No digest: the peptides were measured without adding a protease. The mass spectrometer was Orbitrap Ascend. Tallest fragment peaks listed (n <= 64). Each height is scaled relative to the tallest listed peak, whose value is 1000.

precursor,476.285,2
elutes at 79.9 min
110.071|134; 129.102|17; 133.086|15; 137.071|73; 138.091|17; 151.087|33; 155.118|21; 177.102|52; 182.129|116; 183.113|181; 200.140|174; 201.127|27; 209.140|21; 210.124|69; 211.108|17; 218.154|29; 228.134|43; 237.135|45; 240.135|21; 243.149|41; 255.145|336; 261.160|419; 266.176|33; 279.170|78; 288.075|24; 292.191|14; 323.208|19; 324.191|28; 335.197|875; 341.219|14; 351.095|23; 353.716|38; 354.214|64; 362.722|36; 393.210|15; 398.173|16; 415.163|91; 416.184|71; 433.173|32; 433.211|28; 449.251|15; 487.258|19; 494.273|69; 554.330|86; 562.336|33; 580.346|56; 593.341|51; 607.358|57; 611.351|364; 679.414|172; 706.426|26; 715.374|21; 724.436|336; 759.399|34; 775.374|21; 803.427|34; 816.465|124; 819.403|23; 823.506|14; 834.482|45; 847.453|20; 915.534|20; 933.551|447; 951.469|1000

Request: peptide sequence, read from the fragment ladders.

The precursor's neutral mass is 950.555 Da, given m/z 476.285 and charge 2+.

The y series goes from the C-terminus, and its starting value is water plus a proton (19.018):
y2 255.145: +236.127 = possibly H + V (order not shown)
y3 354.214: +99.069 = V
y5 554.330: +200.116 = possibly L/I + S, or T + V (order not shown)
y6 611.351: +57.021 = G
y7 724.436: +113.085 = L/I
y8 823.506: +99.070 = V
MH+ exceeds the last y ion by 128.06, corresponding to Q

With a proton (1.007) as the starting point, the b ladder from the N-terminus reads:
b2 228.134: +227.127 = possibly A + R, or L/I + N, or Q + V (order not shown)
b3 341.219: +113.085 = L/I
b(n) 834.482: +493.263 = a gap (residues unknown)
Last b -> MH+ - H2O (whole peptide): 99.07 = V

Joining the ladders at b 834.482 and y 255.145: 137.06 = H

Reading, N- to C-terminus: QVLG{200.116}VHV (unresolved stretches are given as masses). Leu and Ile weigh the same, so both are written L.

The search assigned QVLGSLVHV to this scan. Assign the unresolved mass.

Gap 200.116 -> SL (200.116)
The peptide's calculated mass is 950.555 Da.

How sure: high
Fragment assignments: 611.351 -> y6 | 255.145 -> y2 | 724.436 -> y7 | 200.140 -> a2 | 679.414 -> b7-H2O | 110.071 -> Imm-H | 554.330 -> y5 | 210.124 -> b2-H2O | 354.214 -> y3 | 580.346 -> b6-H2O | 593.341 -> y6-H2O | 834.482 -> b8 | 237.135 -> y2-H2O | 228.134 -> b2 | 353.716 -> y7-H2O^2 | 362.722 -> y7^2 | 324.191 -> b3-NH3 | 706.426 -> y7-H2O | 323.208 -> b3-H2O | 211.108 -> b2-NH3 | 823.506 -> y8 | 341.219 -> b3